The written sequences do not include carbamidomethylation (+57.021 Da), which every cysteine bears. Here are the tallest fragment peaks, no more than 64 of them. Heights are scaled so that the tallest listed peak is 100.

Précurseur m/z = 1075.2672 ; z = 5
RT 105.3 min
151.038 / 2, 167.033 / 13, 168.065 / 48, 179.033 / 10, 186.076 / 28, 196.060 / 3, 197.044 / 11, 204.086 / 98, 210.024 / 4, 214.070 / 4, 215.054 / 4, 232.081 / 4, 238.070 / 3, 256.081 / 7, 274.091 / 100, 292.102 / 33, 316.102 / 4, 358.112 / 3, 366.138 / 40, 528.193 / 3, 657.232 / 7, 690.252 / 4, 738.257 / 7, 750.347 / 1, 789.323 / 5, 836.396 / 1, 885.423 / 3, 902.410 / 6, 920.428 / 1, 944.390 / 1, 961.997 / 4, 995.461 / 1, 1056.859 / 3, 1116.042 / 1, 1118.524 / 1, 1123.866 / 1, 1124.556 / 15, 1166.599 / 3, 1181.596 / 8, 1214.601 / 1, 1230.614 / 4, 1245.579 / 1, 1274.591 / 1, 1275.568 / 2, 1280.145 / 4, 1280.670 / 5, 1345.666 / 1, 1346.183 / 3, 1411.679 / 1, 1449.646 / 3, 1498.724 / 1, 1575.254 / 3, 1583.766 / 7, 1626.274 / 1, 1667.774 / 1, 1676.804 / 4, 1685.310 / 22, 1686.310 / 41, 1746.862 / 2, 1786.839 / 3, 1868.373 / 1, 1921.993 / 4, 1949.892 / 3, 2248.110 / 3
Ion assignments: nothing assigned
Candidate: unassigned
Precursor neutral mass: 5371.300 Da

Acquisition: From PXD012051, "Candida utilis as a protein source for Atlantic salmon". Source organism: Salmo salar. Experimental condition: material: blood plasma. Proteins were subjected to digestion with trypsin. These spectra were measured on Q Exactive.